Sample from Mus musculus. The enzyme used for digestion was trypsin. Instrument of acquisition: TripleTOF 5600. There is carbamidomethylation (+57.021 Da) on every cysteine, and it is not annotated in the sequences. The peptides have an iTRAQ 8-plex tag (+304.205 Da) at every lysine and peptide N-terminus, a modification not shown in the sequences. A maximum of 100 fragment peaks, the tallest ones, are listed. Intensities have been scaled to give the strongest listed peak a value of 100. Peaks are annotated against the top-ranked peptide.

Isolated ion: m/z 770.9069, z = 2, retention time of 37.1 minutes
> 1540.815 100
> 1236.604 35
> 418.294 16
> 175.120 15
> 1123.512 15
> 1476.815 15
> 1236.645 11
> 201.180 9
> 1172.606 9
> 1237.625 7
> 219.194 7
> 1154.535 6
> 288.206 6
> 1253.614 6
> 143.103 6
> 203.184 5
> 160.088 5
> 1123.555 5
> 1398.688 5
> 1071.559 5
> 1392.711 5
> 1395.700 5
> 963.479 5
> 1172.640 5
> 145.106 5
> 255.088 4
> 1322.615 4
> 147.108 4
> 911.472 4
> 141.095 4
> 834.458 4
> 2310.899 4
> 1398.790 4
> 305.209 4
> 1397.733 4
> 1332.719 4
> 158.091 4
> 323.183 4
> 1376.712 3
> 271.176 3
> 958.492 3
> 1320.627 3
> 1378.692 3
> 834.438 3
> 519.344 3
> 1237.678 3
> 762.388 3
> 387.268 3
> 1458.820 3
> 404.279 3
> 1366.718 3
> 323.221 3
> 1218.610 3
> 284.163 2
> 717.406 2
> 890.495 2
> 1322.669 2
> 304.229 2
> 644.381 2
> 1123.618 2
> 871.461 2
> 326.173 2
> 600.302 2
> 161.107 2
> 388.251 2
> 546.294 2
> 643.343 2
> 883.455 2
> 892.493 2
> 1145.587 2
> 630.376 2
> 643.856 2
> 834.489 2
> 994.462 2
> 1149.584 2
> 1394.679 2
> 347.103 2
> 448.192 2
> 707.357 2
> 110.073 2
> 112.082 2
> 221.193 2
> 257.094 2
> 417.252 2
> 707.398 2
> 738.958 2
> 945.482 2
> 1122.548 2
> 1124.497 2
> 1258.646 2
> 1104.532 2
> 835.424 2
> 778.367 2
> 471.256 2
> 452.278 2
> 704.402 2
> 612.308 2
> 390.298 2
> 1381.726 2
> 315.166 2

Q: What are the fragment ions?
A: [(175.120, "y1 +R"), (288.206, "y2 +L"), (387.268, "y3 +V"), (834.438, "y7"), (963.479, "y8 +E"), (1123.512, "y9 +C"), (418.294, "b1 +L"), (707.357, "b3 +CE"), (911.472, "b5 +GF"), (1154.535, "b7 +NE"), (1253.614, "b8 +V"), (1366.718, "b9 +L"), (158.091, "y1-17"), (271.176, "y2-17"), (945.482, "y8-18"), (1236.604, "b8-17"), (390.298, "a1"), (883.455, "a5"), (762.388, "precursor-17^2+"), (305.209, "tag ion")]

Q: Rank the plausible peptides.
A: LCEGFNEVLR - very high

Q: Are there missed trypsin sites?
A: Zero.